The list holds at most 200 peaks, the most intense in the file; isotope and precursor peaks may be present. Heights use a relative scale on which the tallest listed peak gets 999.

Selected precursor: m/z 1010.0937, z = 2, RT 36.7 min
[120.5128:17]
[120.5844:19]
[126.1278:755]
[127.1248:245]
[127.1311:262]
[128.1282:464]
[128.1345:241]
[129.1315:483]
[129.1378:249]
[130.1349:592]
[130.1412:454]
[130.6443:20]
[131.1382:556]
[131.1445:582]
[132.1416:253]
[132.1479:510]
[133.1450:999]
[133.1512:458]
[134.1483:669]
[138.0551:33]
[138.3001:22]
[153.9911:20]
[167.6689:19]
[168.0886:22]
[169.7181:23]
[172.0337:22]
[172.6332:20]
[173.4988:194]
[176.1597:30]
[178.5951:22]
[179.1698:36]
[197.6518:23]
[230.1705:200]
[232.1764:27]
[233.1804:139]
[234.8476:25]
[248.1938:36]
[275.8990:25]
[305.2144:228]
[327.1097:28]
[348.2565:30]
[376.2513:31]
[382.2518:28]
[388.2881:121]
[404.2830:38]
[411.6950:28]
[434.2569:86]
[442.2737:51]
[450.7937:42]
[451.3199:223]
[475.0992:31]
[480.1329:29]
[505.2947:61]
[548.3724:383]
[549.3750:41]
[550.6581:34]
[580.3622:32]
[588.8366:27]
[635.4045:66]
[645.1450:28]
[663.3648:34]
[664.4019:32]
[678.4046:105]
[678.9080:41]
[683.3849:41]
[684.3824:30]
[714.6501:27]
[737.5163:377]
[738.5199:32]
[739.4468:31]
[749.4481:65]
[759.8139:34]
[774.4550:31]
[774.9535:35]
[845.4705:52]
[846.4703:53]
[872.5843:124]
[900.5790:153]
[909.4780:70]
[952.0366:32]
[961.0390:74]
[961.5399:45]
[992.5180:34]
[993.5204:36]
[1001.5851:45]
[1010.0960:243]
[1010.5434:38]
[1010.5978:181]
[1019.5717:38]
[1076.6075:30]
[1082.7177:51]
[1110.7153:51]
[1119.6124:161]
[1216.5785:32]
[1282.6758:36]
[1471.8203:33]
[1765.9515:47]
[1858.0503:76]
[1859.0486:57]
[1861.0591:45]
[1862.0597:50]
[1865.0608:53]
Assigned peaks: 126.1278 = reporter, 127.1248 = reporter, 127.1311 = reporter, 128.1282 = reporter, 128.1345 = reporter, 129.1315 = reporter, 129.1378 = reporter, 130.1349 = reporter, 130.1412 = reporter, 131.1382 = reporter, 131.1445 = reporter, 132.1416 = reporter, 132.1479 = reporter, 133.1450 = reporter, 133.1512 = reporter, 134.1483 = reporter, 305.2144 = cleaved tag, 451.3199 = y1, 548.3724 = y2, 549.3750 = y2 isotope, 635.4045 = y3, 737.5163 = b1, 738.5199 = b1 isotope, 749.4481 = y4, 872.5843 = a2, 900.5790 = b2, 909.4780 = y5, 1001.5851 = parent-NH3++, 1010.0960 = parent++, 1010.5978 = parent++ isotope, 1082.7177 = a4, 1110.7153 = b4, 1119.6124 = y7, 1282.6758 = y8, 1471.8203 = b7
Leading candidate: [TMTpro]-K[TMTpro]YPIC[Carbamidomethyl]NSPK[TMTpro], confident, 99%
Modifications: a TMTpro tag on the N-terminus, a TMTpro tag on K1, carbamidomethylation on C5 and a TMTpro tag on K9 | Chemical formula: C73[13C]21H154N16[15N]6O23S | Theoretical neutral mass: 2018.1805 Da | Precursor error: -3.8 ppm | Matched intensity: 78% | Cleavages seen: 7 of 8 | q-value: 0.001 | Protein: Receptor-type tyrosine-protein phosphatase zeta (Ptprz1, Q62656) | Position in protein: 52-60 | Protein's organism: Rattus norvegicus | Order taken from the database: P3-I4

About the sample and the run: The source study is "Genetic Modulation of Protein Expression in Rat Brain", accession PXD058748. The biological material was derived from Rattus norvegicus. Proteins were cut into peptides with trypsin. The instrument was Orbitrap Fusion, and the fragmentation method was HCD.